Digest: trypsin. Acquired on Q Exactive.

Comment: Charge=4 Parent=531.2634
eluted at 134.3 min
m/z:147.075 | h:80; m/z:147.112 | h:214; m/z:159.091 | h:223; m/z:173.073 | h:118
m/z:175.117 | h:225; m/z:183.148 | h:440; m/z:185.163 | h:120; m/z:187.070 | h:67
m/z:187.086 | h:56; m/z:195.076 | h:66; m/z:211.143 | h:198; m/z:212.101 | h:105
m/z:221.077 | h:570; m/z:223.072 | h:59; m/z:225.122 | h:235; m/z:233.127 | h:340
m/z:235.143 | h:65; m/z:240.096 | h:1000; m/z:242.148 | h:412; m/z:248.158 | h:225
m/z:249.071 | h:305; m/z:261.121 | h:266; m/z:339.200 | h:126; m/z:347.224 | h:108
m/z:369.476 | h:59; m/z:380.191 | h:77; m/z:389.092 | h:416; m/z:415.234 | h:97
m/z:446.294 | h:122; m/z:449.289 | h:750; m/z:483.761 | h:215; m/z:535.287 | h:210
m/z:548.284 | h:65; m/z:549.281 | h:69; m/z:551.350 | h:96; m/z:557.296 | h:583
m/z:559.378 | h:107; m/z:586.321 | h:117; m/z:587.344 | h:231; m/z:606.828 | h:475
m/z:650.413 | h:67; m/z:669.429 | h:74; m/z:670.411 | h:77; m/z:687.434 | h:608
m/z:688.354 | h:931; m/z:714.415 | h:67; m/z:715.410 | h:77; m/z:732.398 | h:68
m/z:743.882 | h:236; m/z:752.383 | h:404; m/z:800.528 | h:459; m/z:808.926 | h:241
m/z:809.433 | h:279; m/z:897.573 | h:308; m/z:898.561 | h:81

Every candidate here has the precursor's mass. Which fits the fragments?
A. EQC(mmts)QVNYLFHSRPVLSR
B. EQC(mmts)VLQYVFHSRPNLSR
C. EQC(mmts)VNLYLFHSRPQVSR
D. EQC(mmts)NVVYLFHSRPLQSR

Option B. Matched fragment ions of the b and y series: 1 for A, 9 for B, 6 for C and 1 for D.

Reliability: almost certain
Peak assignments:
175.117 y1
586.321 y5
415.234 y7^2
483.761 y8^2
557.296 y9^2
606.828 y10^2
688.354 y11^2
752.383 y12^2
808.926 y13^2
548.284 y9-H2O^2
743.882 y12-NH3^2
240.096 b2-H2O
389.092 b3-H2O
809.433 y13^2 13C